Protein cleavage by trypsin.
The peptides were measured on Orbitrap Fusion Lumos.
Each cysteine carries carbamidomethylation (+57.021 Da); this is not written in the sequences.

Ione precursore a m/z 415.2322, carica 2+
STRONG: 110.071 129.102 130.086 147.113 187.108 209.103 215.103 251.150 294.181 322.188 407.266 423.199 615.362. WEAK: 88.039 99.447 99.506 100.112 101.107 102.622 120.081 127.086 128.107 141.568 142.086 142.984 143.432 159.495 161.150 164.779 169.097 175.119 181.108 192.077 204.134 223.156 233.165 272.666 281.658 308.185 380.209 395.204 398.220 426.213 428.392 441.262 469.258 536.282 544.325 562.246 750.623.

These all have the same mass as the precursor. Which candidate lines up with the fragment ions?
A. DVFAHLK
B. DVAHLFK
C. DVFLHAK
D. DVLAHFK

The answer is DVAHLFK, option B.

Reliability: 0.99
Annotation: a1 = 88.039; K immonium = 101.107; H immonium = 110.071; F immonium = 120.081; y1-H2O = 129.102; y1-NH3 = 130.086; y1 = 147.113; internal-AH-CO = 181.108; a2 = 187.108; internal-AH = 209.103; b2 = 215.103; internal-HL-CO = 223.156; internal-HL = 251.150; y4^2+ = 272.666; y2 = 294.181; y5^2+ = 308.185; internal-AHL = 322.188; a4 = 395.204; internal-HLF = 398.220; y3 = 407.266; b4 = 423.199; internal-AHLF = 469.258; b5 = 536.282; y4 = 544.325; y5 = 615.362